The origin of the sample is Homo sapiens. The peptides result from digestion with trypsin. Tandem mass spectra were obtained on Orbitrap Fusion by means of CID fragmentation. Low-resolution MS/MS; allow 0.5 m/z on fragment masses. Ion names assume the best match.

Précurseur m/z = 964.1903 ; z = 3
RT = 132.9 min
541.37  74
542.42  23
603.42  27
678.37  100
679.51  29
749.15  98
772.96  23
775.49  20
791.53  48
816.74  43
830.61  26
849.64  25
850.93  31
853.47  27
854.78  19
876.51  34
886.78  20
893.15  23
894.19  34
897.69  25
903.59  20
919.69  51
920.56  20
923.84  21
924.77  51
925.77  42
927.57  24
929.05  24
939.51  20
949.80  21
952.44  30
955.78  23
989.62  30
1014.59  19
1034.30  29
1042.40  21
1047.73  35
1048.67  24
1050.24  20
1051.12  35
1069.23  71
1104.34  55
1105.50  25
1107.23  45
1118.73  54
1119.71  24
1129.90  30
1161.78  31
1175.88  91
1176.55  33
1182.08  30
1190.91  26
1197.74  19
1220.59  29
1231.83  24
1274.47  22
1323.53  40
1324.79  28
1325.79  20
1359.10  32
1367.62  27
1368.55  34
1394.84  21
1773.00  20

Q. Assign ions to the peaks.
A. y5 at 541.37, y6 +H at 678.37, y7 +I at 791.53, y8 +Q at 919.69, y9 +Q at 1047.73, y10 +A at 1118.73, y11 +L at 1231.83, y12 +Y at 1394.84, y15^2+ +TQY at 894.19, b4 at 775.49, b5 +T at 876.51, b6 +I at 989.62, b11^2+ at 830.61, b12 +L at 1773.00, b16^2+ at 1107.23, b17^2+ +H at 1175.88, b20^2+ +PVV at 1323.53, b21^2+ +A at 1359.10, y5 isotope at 542.42, y6 isotope at 679.51, y8 isotope at 920.56, y9 isotope at 1048.67, y10 isotope at 1119.71

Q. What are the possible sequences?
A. (tmtpro)-QDNLTIDTQYYLAQQIHPVVAR
Probability: 0.99

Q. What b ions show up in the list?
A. b4, b5, b6, b11, b12, b16, b17, b20 and b21.

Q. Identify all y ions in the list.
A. y5, y6, y7, y8, y9, y10, y11, y12 and y15.

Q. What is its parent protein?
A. DNA polymerase alpha catalytic subunit (POLA1, P09884), residues 1201 to 1222.